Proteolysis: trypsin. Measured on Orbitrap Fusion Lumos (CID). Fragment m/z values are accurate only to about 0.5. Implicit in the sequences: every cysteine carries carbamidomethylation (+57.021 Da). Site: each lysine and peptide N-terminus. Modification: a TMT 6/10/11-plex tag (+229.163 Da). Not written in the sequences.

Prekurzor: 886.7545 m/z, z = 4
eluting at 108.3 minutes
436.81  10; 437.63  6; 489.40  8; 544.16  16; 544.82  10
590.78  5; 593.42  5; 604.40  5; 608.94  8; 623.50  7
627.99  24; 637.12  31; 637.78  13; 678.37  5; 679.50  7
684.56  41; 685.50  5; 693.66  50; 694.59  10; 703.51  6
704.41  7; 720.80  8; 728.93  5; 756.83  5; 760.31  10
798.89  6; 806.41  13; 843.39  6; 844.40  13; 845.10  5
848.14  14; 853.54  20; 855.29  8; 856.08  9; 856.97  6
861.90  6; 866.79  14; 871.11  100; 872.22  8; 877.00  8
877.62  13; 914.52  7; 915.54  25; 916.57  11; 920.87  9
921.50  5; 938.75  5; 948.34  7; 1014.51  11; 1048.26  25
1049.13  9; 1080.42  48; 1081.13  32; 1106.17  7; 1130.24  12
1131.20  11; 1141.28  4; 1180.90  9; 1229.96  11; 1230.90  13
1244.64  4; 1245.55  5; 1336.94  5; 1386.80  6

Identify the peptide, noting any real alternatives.
LKGDVDVSLPEVEGEM(+15.99)KVPDVDIK, confident, 99%

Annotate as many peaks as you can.
b9^2 (693.66) | y15^2 (1080.42) | b8^2 (637.12) | y6 (915.54) | b6^2 (544.16) | b11^2 (806.41) | y6 isotope (916.57) | y7 (1014.51) | y18^2 (1229.96) | b4^2 (436.81) | b13^2 (920.87) | b12^2 (856.08) | y2 (489.40) | y4 (703.51) | b7^2 (593.42) | y3 (604.40) | y20^2 (1336.94)

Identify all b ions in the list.
b4, b6, b7, b8, b9, b11, b12 and b13.

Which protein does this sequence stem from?
Neuroblast differentiation-associated protein AHNAK (AHNAK, Q09666), residues 1337 to 1360.

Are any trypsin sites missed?
2 altogether: after K2 and K17.

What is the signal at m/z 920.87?
For m/z 920.87, the assignment is b13^2: the first 13 residues (LKGDVDVSLPEVE), charge 2+.